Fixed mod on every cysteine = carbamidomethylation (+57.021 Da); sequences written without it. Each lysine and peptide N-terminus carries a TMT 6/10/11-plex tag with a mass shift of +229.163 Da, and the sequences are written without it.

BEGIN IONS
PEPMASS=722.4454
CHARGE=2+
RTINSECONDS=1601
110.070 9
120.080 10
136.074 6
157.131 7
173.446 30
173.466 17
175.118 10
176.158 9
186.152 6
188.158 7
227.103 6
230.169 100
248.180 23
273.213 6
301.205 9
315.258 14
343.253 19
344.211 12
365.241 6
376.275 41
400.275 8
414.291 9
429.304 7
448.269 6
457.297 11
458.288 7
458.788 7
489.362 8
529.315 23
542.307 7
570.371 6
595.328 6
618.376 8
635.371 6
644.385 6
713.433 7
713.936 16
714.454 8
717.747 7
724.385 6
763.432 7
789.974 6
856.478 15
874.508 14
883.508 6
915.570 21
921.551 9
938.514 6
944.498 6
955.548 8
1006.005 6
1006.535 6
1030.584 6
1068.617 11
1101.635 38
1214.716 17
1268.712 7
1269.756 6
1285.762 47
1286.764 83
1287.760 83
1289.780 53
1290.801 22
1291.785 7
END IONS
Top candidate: NLLGNDVIK (90%)
Formula: C59[13C]8H116N14[15N]2O18
Calculated mass: 1442.8863 Da
Error: -6.9 ppm
Bonds covered: 6 of 8
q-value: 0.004
Measured neutral mass: 1442.876 Da
Order not fixed by the main ion series: G4-D6
Ions assigned:
mz,ion
230.169,cleaved tag
376.275,y(1)
713.936,parent-NH3^2
856.478,b(6)
874.508,y(6)
344.211,b(1)
457.297,b(2)
1068.617,b(8)
955.548,b(7)
489.362,y(2)
429.304,a(2)
713.433,parent-H2O^2
570.371,b(3)
938.514,b(7)-NH3

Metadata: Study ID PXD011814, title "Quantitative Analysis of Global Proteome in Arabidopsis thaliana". Origin (species): Arabidopsis thaliana. Recorded for this sample: material: seedling. The protein sample was treated with trypsin for digestion. Acquisition details: instrument Q Exactive, fragmentation HCD.